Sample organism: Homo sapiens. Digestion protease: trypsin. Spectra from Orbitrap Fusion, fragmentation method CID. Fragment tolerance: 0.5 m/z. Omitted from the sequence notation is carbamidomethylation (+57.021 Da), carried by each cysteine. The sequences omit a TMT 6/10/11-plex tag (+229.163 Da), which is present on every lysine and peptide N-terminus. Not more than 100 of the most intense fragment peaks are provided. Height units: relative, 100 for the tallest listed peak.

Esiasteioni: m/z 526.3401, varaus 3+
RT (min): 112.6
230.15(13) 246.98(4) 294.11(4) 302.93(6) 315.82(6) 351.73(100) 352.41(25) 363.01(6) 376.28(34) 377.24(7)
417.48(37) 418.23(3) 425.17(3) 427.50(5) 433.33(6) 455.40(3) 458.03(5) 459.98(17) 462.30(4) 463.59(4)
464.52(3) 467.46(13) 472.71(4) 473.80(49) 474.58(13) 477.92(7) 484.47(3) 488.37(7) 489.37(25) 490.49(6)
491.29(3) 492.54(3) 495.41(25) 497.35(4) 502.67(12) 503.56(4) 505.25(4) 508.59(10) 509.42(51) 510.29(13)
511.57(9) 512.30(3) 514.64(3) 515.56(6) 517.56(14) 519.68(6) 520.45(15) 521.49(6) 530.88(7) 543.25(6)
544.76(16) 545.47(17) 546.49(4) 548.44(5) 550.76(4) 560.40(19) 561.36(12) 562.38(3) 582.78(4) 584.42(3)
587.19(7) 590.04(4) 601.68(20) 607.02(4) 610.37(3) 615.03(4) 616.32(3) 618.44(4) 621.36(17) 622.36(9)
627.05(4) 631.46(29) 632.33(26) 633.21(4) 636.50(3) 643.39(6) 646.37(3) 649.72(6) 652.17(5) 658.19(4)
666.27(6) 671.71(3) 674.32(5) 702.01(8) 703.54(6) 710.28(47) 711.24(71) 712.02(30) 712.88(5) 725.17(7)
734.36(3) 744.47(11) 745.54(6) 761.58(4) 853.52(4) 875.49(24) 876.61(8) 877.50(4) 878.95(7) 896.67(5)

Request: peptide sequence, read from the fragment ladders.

At charge 3+, a precursor m/z of 526.3401 gives a neutral mass of 1575.998 Da.

y ladder (C-terminus first), start = water + proton (19.018):
y1 376.28: +357.26 = K(+229.16)
y2 489.37: +113.09 = L/I
y3 560.40: +71.03 = A
y4 631.46: +71.06 = A
y5 744.47: +113.01 = L/I
y6 875.49: +131.02 = M
Step from the last y ion to MH+: 701.52 = tentatively D + K(+229.16), after taking off the terminal +229.16, order unknown

Result: <gap 701.52>MLAALK, incomplete where a mass is shown. Each L may be isoleucine.

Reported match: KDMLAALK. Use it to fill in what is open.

Gap 701.52 -> (tmt)-K(tmt)D (701.448)
Whole peptide: calculated 1575.999 Da, measured 1575.998.

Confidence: firm, 99%
Assignments: 376.28 y1 +K | 489.37 y2 +L | 560.40 y3 +A | 631.46 y4 +A | 744.47 y5 +L | 875.49 y6 +M | 351.73 b2^2 +KD | 417.48 b3^2 +M | 473.80 b4^2 +L | 509.42 b5^2 +A | 544.76 b6^2 +A | 601.68 b7^2 +L | 520.45 p-18^3 | 377.24 y1 13C | 490.49 y2 13C | 745.54 y5 13C | 876.61 y6 13C